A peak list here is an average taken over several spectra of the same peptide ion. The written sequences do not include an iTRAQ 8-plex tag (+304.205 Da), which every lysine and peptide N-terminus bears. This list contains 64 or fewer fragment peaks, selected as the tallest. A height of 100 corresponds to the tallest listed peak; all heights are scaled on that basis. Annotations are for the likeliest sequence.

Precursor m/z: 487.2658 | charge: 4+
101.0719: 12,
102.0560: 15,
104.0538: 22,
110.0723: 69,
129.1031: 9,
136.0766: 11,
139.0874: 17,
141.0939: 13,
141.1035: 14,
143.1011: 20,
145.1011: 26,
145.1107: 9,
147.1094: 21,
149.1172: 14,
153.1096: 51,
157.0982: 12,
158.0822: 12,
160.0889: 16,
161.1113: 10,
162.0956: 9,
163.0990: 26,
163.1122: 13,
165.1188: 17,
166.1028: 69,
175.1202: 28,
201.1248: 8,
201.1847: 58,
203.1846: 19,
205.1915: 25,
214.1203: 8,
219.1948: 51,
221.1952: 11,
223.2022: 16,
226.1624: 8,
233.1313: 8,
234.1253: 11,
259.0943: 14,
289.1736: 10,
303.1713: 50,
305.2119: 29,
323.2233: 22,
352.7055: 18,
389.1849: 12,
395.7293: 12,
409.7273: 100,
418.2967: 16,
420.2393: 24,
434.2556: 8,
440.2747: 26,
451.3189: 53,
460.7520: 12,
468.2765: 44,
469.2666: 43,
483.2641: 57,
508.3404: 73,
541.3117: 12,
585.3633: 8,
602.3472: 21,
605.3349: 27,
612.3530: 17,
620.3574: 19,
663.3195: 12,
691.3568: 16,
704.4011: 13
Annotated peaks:
| m/z | ion |
|---|---|
| 409.7273 | b4²⁺ |
| 508.3404 | y2 |
| 110.0723 | H immonium |
| 483.2641 | b5²⁺ |
| 451.3189 | y1 |
| 303.1713 | b2²⁺ |
| 468.2765 | b1 |
| 305.2119 | whole tag |
| 605.3349 | b2 |
| 104.0538 | M immonium |
| 352.7055 | b3²⁺ |
| 704.4011 | b3 |
| 663.3195 | b9²⁺ |
| 136.0766 | Y immonium |
| 226.1624 | y1²⁺ |
Candidate sequences: {"YHVNFMGGDLGK": "99%"}
Modifications: only the fixed ones | Formula: C74[13C]14H136N22[15N]2O23S | Calculated monoisotopic mass: 1945.0341 Da | Intensity explained: 38% | Protein: Thiol:disulfide interchange protein DsbA (dsbA, P0AEG4) | Stretches of unproven order: M6-D9

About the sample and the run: The sample is from Escherichia coli. Note that fragmentation was by HCD.